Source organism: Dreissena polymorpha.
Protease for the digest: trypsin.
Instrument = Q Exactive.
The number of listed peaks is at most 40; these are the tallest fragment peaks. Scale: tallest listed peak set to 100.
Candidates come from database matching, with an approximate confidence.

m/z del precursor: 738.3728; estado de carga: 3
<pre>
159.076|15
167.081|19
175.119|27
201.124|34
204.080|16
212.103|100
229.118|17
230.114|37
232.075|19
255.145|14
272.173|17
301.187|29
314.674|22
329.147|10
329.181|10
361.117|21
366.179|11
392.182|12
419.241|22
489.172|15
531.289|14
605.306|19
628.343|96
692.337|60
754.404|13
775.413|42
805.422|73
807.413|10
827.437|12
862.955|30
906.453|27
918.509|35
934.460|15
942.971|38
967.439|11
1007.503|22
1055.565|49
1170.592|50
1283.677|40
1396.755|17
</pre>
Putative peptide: ASAVC(+57.02)AEQLLDHIISGEFPR
How sure: 99%
Mods: carbamidomethylation on C5 | Formula: C96H153N27O31S | Calculated mass: 2212.0947 Da | Error: +0.9 ppm | Matched intensity: 75% | Cleavages seen: 16 of 19 | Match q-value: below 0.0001 | From protein: PPM-type phosphatase domain-containing protein (DPMN_093680, A0A9D4L4B5) | Residues: 66-85 | Organism: Dreissena polymorpha | Residues whose order the peaks leave open: A1-S2, E7-Q8, G16-E17
What each peak is: 212.103 b(3)-H2O; 805.422 y(7); 692.337 y(6); 1170.592 y(10); 1055.565 y(9); 1283.677 y(11); 942.971 y(16)^2; 230.114 b(3); 918.509 y(8); 201.124 internal IS; 862.955 y(15)^2; 301.187 a(4); 175.119 y(1); 419.241 y(3); 361.117 internal C(+57.02)AE; 232.075 internal C(+57.02)A; 605.306 y(5); 1396.755 y(12); 229.118 internal LD; 272.173 y(2); 204.080 internal C(+57.02)A-CO; 159.076 b(2); 934.460 y(16)-NH3^2; 255.145 y(2)-NH3; 754.404 y(13)-NH3^2; 827.437 y(14)^2; 366.179 internal LDH; 329.147 internal AEQ; 329.181 b(4)